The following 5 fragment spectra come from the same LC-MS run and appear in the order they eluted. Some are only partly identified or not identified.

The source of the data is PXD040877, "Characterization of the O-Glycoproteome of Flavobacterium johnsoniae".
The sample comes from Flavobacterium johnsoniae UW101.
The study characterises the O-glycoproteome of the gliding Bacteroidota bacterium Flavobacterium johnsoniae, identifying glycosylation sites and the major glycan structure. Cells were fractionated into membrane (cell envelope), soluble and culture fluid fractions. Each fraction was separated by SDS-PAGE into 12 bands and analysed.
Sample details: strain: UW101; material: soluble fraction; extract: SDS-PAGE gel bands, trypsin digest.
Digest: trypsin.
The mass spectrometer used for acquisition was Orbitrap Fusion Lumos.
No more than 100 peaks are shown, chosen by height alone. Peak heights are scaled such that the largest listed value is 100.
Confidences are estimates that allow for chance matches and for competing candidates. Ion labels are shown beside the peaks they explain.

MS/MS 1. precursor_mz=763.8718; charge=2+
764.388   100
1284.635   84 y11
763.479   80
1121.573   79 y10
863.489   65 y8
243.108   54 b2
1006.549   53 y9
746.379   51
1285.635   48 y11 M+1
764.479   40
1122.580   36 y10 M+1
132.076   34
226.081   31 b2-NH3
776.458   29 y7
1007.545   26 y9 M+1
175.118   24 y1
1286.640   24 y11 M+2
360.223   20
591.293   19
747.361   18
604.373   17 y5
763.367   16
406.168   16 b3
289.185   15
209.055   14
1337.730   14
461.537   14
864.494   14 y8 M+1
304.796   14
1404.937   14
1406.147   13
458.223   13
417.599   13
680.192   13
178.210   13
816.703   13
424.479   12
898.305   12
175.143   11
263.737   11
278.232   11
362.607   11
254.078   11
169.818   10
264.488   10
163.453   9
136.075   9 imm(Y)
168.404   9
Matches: {"NQYDE(me)SATTSIKR": "90%"}
Elemental formula: C63H103N19O25 | Organism: Flavobacterium johnsoniae

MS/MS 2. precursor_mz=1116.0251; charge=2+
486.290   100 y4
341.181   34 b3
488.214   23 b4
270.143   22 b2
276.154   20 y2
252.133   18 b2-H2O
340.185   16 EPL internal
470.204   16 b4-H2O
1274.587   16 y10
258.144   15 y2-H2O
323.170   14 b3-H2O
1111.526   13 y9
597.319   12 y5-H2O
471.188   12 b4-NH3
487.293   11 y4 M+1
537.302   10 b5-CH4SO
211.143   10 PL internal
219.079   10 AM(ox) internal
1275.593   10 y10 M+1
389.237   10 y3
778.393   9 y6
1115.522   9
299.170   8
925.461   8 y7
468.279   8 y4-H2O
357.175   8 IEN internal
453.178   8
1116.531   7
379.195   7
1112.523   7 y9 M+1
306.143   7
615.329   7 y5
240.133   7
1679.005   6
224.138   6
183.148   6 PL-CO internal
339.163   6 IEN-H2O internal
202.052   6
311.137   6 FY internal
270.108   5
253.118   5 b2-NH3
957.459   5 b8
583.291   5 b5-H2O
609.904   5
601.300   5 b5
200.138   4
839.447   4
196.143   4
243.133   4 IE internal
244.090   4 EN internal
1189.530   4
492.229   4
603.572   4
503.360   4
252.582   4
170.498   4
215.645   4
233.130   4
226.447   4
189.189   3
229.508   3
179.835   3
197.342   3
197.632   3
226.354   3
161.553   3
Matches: {"(ac)-INAM(ox)IENIYGEFYEPLEK": "85%"}
Elemental formula: C102H151N21O33S | Organism: Flavobacterium johnsoniae

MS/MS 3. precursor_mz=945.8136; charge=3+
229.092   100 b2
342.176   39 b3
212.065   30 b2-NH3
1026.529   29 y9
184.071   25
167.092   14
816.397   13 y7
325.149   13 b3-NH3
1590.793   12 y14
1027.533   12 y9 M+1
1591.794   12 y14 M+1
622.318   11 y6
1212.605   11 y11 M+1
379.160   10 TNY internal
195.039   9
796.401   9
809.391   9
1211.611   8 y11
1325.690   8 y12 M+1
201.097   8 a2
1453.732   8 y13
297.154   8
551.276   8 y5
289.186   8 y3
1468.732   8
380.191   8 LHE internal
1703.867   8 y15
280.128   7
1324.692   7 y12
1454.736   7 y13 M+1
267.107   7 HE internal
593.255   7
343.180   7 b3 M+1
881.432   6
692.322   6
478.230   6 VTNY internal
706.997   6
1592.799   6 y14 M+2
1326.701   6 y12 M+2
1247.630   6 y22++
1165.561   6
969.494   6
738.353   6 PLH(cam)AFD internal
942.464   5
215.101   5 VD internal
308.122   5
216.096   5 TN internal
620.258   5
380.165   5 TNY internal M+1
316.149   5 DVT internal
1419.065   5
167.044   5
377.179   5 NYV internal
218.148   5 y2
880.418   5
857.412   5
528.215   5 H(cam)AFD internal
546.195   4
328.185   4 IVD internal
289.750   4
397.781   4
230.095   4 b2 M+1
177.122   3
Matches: {"NNIVDVTNYVLHELGQPLH(cam)AFDAAK": "75%"}

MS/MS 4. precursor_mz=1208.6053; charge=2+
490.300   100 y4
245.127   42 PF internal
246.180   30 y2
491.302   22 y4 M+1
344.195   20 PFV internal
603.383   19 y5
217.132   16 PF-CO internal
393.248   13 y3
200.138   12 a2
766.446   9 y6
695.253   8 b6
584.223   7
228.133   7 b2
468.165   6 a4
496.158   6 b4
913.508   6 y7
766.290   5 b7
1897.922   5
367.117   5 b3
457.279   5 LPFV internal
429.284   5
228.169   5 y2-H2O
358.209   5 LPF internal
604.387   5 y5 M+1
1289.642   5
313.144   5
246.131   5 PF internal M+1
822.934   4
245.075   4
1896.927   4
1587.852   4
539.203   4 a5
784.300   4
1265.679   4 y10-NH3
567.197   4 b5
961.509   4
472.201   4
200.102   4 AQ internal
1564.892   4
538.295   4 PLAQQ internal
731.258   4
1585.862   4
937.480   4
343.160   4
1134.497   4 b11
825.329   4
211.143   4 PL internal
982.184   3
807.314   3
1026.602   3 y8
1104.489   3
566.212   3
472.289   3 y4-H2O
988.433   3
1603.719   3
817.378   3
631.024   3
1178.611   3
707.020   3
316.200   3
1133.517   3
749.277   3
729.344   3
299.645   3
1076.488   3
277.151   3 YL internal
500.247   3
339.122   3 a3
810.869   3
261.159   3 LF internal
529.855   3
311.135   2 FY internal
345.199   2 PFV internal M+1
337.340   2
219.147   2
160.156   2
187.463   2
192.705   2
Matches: {"NIDEAQASPLAQQLFYLPFVK + an aluminium ion in place of three protons (+23.958 Da) (site open)": "90%"}
Organism: Flavobacterium johnsoniae

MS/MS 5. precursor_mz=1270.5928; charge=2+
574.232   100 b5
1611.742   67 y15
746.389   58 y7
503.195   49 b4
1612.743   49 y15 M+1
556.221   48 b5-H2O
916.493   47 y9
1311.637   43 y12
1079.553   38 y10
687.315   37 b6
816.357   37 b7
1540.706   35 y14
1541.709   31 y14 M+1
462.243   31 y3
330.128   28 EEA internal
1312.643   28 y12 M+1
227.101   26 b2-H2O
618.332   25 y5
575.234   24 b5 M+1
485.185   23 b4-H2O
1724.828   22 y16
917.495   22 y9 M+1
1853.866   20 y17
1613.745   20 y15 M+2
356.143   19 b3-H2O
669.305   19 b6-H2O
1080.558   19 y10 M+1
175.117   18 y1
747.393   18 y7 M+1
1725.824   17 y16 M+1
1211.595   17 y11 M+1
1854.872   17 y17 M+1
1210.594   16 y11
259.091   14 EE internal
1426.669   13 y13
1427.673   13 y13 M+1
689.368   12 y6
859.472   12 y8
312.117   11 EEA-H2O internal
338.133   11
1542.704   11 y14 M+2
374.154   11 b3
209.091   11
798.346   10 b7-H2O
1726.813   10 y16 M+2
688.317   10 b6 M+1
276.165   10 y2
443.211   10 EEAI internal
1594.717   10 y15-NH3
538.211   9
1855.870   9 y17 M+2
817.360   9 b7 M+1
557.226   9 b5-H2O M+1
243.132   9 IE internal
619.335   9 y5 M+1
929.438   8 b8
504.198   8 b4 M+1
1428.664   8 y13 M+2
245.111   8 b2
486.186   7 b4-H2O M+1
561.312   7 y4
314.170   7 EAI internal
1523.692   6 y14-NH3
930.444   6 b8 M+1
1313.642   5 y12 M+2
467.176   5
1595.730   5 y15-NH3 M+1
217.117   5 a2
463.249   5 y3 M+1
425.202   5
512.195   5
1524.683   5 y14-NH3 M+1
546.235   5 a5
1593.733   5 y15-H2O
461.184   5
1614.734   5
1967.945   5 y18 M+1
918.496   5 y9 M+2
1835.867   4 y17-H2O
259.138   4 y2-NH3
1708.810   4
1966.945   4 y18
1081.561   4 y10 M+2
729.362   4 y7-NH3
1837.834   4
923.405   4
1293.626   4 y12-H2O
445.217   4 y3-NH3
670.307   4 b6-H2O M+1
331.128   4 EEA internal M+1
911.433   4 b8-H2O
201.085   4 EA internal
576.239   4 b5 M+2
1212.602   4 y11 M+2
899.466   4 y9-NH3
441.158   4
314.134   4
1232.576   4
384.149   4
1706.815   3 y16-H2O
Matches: {"(ac)-TTEEAIEIANDTMYGLGAGVWTR": "90%"}
Elemental formula: C110H170N28O39S | Organism: Flavobacterium johnsoniae